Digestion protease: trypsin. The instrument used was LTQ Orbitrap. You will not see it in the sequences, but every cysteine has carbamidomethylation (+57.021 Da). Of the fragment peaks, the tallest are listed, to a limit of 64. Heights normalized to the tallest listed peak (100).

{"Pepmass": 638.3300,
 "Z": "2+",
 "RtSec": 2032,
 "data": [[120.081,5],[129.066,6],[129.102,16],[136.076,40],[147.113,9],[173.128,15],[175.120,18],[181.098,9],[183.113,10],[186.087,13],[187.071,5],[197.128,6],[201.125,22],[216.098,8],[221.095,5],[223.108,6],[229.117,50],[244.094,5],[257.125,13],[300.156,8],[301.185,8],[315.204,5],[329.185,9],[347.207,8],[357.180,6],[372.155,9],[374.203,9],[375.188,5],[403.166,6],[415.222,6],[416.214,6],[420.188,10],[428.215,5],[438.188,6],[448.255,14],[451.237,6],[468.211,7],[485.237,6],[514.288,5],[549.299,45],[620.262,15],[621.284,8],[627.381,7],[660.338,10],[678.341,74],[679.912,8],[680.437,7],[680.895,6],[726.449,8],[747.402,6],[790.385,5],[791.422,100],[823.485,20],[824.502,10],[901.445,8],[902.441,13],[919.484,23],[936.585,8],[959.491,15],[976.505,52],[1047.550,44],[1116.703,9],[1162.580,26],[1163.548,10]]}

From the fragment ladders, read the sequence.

For the precursor at m/z 638.3300 in charge state 2+, the neutral mass is 1274.645 Da.

y ions in order from the C-terminus, measured from water plus a proton (19.018):
y1 175.120: +156.102 = R
y3 347.207: +172.087 = possibly A + T
y4 448.255: +101.048 = T
y5 549.299: +101.044 = T
y6 678.341: +129.042 = E
y7 791.422: +113.081 = L/I
y8 919.484: +128.062 = Q
y9 976.505: +57.021 = G
y10 1047.550: +71.045 = A
y11 1162.580: +115.030 = D
What is left from the last y ion to MH+: 113.07 = L/I

b series, reading in from the N-terminus, initial value a proton (1.007):
b2 229.117: +228.110 = possibly D + L/I, or E + V, or M + P
b3 300.156: +71.039 = A
b4 357.180: +57.024 = G
b5 485.237: +128.057 = Q

What the steps support is LDAGQLETT(172.087 Da)R; they leave the rest open. Read L as L or I.

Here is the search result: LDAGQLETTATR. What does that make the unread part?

AT weighs 172.085, for the gap of 172.087.
The peptide's calculated mass is 1274.647 Da.

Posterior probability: 0.99
Fragment assignments:
129.066	int(AG)
175.120	y1+
186.087	int(GQ)
187.071	int(DA)
201.125	a2+
229.117	b2+
244.094	int(DAG)
257.125	int(AGQ)
300.156	b3+
329.185	a4+
347.207	y3+
357.180	b4+
375.188	int(TTAT)
428.215	int(GQLE)
448.255	y4+
451.237	y8-H2O++
468.211	b5-NH3+
485.237	b5+
549.299	y5+
660.338	y6-H2O+
678.341	y6+
791.422	y7+
902.441	y8-NH3+
919.484	y8+
959.491	y9-NH3+
976.505	y9+
1047.550	y10+
1162.580	y11+